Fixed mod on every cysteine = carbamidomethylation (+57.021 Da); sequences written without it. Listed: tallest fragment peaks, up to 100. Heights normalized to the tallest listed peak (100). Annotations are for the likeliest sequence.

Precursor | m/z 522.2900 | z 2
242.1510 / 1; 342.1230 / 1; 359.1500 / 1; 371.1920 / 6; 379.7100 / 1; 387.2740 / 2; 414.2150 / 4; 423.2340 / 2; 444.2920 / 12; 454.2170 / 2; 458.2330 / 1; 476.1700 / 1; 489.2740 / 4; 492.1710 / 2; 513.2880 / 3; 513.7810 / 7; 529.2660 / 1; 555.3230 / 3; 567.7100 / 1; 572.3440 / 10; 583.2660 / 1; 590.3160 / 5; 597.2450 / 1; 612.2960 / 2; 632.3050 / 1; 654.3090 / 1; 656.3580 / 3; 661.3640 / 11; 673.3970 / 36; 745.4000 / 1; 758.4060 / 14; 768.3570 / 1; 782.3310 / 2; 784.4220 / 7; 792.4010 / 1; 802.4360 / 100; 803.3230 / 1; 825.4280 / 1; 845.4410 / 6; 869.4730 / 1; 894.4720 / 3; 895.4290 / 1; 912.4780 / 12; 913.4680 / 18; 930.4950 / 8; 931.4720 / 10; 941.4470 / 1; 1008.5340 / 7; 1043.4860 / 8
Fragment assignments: 242.1510: b2+, 371.1920: b3+, 387.2740: y3+, 444.2920: y4+, 513.2880: prec-H2O++, 513.7810: prec-NH3++, 555.3230: y5-NH3+, 572.3440: y5+, 583.2660: b5-NH3+, 673.3970: y6+, 784.4220: y7-H2O+, 802.4360: y7+, 869.4730: b8+, 912.4780: y8-H2O+, 913.4680: y8-NH3+, 930.4950: y8+
Shortlist:
1. LQETQGIVR	0.99
PTMs: none
Chemical formula: C44H78N14O15
Calculated mass: 1042.5771 Da
Precursor mass error: -11.2 ppm
Bond coverage: 7 of 8
Taxon: Periconia digitata
Precursor neutral mass: 1042.565 Da
Residues the ladder does not order: I7-V8

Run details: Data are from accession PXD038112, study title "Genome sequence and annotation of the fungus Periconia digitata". The biological material was derived from Periconia digitata. Conditions of this sample: strain: Y3 (CNCM I-4278); material: mycelium. Protease: trypsin. The instrument was timsTOF Pro.